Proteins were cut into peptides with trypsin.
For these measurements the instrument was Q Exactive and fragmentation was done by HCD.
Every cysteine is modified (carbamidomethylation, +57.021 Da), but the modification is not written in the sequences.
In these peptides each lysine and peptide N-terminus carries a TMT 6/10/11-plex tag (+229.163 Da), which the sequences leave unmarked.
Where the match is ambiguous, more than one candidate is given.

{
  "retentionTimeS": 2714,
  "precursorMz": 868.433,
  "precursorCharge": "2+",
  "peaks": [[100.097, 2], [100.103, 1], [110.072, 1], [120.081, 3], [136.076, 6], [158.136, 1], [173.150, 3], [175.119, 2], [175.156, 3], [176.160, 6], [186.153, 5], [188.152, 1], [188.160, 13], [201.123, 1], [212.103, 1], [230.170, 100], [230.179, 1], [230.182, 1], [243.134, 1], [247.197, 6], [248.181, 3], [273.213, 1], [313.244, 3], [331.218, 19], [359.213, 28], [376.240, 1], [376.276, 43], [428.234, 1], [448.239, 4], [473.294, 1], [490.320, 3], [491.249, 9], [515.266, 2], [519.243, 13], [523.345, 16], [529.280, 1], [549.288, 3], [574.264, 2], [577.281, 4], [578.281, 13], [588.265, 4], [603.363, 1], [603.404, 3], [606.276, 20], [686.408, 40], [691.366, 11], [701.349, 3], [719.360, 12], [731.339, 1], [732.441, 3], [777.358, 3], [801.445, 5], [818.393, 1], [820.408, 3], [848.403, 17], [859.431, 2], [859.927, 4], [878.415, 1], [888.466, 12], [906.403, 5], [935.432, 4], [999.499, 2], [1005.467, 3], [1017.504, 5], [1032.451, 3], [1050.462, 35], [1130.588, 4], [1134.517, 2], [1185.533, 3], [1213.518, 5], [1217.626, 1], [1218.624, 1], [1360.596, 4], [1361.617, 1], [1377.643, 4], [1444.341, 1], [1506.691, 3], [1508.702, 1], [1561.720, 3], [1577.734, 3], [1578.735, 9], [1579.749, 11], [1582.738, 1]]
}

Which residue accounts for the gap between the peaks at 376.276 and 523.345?
The interval measures 147.069 and matches phenylalanine (F), residue mass 147.068.

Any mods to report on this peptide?
Nope.

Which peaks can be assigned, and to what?
120.081 (imm F), 136.076 (imm Y), 201.123 (SL internal), 230.170 (cleaved tag), 243.134 (LE internal), 331.218 (a1), 359.213 (b1), 376.276 (y1), 491.249 (a2), 519.243 (b2), 523.345 (y2), 578.281 (a3), 588.265 (b3-H2O), 606.276 (b3), 686.408 (y3), 691.366 (a4), 701.349 (b4-H2O), 719.360 (b4), 820.408 (a5), 848.403 (b5), 859.431 (precursor-H2O 2+), 859.927 (precursor-NH3 2+), 888.466 (y5), 935.432 (b6), 999.499 (y6-H2O), 1017.504 (y6), 1032.451 (b7-H2O), 1050.462 (b7), 1130.588 (y7), 1185.533 (a8), 1213.518 (b8), 1217.626 (y8), 1218.624 (y8 iso1), 1360.596 (b9)

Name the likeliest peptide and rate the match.
ECSLESDYFK
Match probability: 99%
Could also be: nothing close